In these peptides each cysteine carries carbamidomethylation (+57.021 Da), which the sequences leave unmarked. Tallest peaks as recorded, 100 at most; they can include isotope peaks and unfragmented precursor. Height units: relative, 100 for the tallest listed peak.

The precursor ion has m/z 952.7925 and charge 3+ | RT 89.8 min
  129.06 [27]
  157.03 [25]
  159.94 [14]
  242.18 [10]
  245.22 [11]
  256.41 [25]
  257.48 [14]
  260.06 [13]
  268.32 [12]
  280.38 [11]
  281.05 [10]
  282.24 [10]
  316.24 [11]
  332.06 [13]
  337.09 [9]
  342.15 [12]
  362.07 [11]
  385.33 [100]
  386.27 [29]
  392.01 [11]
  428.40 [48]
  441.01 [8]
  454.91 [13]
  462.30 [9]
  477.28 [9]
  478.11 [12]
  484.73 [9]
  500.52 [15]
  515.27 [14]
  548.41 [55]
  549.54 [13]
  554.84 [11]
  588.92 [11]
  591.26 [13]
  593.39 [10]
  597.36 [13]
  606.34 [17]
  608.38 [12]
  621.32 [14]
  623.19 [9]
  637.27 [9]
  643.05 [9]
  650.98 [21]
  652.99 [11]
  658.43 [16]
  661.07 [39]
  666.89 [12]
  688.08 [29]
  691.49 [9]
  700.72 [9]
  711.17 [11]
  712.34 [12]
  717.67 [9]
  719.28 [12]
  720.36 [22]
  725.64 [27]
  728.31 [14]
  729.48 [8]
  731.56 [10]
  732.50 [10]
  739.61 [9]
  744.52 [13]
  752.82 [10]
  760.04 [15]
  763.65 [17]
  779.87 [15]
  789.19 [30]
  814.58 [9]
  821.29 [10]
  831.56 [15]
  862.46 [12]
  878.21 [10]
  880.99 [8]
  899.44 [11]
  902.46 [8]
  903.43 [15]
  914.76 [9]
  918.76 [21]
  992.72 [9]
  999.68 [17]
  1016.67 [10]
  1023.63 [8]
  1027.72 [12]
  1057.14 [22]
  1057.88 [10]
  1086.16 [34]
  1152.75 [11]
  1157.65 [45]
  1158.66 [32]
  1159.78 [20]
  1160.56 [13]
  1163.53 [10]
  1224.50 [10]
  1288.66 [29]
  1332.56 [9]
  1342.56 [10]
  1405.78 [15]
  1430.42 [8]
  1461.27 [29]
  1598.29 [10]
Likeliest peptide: [+43.0058]-IVEYLQSYDEITAMTGDGVNDAPALK
How sure: 40%
Runners-up: other (60%)
Precursor neutral mass: 2855.356 Da
Fragment matches: 157.03: b1, 256.41: b2, 385.33: b3, 386.27: b3 isotope, 428.40: y4, 500.52: y10 2+, 548.41: b4, 549.54: b4 isotope, 597.36: y6-NH3, 728.31: y7, 729.48: y7 isotope, 999.68: y10, 1157.65: y12, 1158.66: y12 isotope, 1288.66: y13

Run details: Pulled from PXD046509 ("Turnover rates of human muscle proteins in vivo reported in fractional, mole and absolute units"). Species of origin: Homo sapiens. Experimental condition: material: vastus lateralis muscle; clinical group: healthy, physically active; treatment: daily deuterium oxide (D2O) intake; time: day 8 of D2O intake. The digestion used trypsin. Setup: Q Exactive HF, HCD. The fragment scans are low resolution (about ±0.5 m/z).